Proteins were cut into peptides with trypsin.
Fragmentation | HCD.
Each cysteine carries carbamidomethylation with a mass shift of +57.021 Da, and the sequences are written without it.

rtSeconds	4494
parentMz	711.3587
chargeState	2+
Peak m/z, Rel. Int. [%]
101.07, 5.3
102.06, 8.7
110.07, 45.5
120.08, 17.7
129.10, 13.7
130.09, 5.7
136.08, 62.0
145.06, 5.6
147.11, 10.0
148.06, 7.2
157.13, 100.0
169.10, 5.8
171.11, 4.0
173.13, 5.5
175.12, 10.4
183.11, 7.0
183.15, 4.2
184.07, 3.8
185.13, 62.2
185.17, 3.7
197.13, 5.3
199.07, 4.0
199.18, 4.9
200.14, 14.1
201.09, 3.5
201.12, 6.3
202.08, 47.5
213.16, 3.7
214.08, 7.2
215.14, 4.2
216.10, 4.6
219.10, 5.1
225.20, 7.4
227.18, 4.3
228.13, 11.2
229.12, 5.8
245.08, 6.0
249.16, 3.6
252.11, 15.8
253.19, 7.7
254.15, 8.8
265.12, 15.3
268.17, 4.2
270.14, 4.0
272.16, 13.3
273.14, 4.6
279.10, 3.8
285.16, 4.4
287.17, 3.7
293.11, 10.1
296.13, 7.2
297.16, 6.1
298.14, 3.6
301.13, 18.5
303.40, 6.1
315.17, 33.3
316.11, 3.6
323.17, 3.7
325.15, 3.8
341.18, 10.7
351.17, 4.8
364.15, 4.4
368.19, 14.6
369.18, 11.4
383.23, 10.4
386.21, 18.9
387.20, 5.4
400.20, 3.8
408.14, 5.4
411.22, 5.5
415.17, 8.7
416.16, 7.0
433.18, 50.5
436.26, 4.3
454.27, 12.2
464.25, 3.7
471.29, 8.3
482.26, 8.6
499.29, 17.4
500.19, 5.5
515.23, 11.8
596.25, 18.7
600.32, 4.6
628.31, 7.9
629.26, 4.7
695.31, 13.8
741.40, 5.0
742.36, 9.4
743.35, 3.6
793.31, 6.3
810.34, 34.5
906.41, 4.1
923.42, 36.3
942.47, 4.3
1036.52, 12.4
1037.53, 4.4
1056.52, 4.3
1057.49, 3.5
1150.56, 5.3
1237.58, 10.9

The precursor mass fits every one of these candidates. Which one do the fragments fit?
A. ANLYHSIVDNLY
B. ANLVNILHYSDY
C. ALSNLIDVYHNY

Answer: C

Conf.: 99%
Fragment ions:
H immonium	110.07
Y immonium	136.08
a2	157.13
int. LS-CO	173.13
int. LS-H2O	183.11
int. SN-H2O	184.07
b2	185.13
int. LI-CO	199.18
int. NL-CO	200.14
int. LS	201.12
int. SN	202.08
int. LI	227.18
int. NL	228.13
int. ID	229.12
int. HN	252.11
b3-H2O	254.15
b3	272.16
int. YH-CO	273.14
y2-NH3	279.10
y2	296.13
int. LSN-H2O	297.16
int. YH	301.13
int. LSN	315.17
b4-H2O	368.19
b4-NH3	369.18
b4	386.21
int. VYH	400.20
y3-H2O	415.17
y3-NH3	416.16
y3	433.18
a5	471.29
b5-NH3	482.26
b5	499.29
int. DVYH	515.23
y4	596.25
y5	695.31
y6-NH3	793.31
y6	810.34
y7-NH3	906.41
y7	923.42
y8	1036.52
y9	1150.56
y10	1237.58